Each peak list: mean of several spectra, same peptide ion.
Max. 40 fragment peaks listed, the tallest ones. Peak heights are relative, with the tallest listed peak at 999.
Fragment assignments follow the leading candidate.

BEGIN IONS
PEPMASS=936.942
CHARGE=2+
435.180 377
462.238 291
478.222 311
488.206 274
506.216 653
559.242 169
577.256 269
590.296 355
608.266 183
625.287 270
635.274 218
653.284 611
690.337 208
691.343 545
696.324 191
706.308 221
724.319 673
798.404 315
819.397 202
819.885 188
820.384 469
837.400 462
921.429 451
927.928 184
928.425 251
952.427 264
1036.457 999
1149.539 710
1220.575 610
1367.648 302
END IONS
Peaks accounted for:
* 462.238 = y3
* 590.296 = y5
* 691.343 = y6
* 820.384 = y7
* 921.429 = y8
* 1036.457 = y9
* 1149.539 = y10
* 1220.575 = y11
* 1367.648 = y12
* 819.885 = y15++
* 435.180 = b4
* 506.216 = b5
* 653.284 = b6
* 724.319 = b7
* 837.400 = b8
* 952.427 = b9
* 488.206 = b5-H2O
* 635.274 = b6-H2O
* 706.308 = b7-H2O
* 819.397 = b8-H2O
* 478.222 = a5
* 625.287 = a6
* 696.324 = a7
* 927.928 = prec-H2O++
* 928.425 = prec-NH3++
Proposed peptide: FSAEAFALDTETGAWTR [99%]
Intensity explained: 90%
Residues whose order the peaks leave open: F1-S2, A3-E4, G13-A14, W15-R17

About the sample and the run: The sample derives from Zea mays. Fragmentation used: CID.